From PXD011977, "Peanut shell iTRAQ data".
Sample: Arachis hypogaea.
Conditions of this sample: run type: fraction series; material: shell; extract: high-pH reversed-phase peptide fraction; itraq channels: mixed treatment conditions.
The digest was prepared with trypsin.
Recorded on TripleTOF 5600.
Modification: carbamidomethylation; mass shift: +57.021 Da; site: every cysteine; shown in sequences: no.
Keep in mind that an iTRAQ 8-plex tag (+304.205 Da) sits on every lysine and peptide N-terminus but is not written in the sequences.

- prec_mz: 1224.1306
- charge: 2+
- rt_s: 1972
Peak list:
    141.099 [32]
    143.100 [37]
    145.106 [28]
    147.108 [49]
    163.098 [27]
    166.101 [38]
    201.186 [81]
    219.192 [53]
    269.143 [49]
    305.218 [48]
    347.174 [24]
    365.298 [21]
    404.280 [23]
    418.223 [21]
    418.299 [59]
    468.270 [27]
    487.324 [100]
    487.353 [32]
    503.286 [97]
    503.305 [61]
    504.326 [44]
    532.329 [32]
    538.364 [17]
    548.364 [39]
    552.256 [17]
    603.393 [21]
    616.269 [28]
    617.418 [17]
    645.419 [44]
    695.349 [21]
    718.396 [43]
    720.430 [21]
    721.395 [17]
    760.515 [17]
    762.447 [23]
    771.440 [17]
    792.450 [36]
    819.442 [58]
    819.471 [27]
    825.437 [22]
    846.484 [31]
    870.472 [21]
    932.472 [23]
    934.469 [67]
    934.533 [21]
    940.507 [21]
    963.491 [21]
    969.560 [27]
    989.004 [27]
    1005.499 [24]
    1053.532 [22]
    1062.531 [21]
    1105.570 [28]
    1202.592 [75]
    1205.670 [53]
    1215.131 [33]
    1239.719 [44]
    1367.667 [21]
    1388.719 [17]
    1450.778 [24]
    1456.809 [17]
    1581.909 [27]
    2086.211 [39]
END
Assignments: y4 (503.286), b6 (934.469), b1 (418.299), b5 (819.442), b4 (718.396), p-NH3++ (1215.131), b7 (1005.499), b8 (1062.531), y12-NH3 (1367.667)
Top candidate: IANDTN[+0.9840]AGLGSYVFTNSIQR as its M+1 isotope
P(correct): 45%
Not ruled out: IANDTN[+0.9840]AGLGSYVFTN[+0.9840]SIQR (prob. 40%)
The 1 Da shift has two readings: isotope or deamidation.
Source protein: Succinate-semialdehyde dehydrogenase (Ahy_A07g035935, A0A445CEU3)
Location: 459-478
Organism: Arachis hypogaea
Neutral mass: 2446.247 Da (M+1 peak)